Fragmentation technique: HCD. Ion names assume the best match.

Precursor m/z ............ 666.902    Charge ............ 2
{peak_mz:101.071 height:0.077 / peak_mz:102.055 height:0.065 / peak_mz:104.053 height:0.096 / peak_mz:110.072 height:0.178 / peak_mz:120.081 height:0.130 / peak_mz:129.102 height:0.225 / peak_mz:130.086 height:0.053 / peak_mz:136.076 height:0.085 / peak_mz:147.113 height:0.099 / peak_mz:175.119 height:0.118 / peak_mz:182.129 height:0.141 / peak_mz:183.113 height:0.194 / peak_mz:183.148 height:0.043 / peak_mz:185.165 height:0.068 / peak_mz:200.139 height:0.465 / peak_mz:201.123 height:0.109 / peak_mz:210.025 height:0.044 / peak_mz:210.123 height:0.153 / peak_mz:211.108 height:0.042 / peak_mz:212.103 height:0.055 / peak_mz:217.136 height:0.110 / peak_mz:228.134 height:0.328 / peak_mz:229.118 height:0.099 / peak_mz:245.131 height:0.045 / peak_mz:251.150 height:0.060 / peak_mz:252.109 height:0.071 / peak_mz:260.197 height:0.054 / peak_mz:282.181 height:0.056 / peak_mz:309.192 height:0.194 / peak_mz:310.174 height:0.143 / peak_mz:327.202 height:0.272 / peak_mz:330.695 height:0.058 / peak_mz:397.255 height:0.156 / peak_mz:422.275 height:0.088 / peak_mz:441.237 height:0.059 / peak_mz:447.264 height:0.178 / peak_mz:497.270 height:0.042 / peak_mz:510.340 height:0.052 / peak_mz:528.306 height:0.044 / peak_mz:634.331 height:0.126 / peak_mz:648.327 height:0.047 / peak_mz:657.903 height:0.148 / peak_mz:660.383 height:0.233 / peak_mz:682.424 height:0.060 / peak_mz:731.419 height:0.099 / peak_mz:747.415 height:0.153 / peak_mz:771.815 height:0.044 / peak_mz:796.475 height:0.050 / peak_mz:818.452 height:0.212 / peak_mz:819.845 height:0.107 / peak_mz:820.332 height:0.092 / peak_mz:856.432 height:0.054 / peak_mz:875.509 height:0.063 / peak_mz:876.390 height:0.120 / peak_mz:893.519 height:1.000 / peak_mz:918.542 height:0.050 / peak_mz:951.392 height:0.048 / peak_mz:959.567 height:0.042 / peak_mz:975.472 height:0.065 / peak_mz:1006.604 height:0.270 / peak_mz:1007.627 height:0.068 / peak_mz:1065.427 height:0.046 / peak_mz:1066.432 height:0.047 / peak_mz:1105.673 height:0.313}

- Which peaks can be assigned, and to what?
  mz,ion
147.113,y1
260.197,y2
397.255,y3
510.340,y4
682.424,y6
893.519,y8
447.264,y8(2+)
1006.604,y9
1105.673,y10
228.134,b2
327.202,b3
129.102,y1-H2O
130.086,y1-NH3
875.509,y8-H2O
210.123,b2-H2O
211.108,b2-NH3
309.192,b3-H2O
310.174,b3-NH3
422.275,b4-H2O
918.542,b9-H2O
528.306,b10-H2O(2+)
101.071,a1
200.139,a2
657.903,parent-H2O(2+)
212.103,internal PN
251.150,internal LH
497.270,internal PNTAL
634.331,internal PNTALH
110.072,H immonium

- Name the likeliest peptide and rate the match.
  - QVVLPNTALHLK (very strong)

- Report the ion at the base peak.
  m/z 893.519 represents y8, namely the last 8 residues (PNTALHLK), charge 1+.

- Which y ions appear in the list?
  y1, y2, y3, y4, y6, y8, y9 and y10.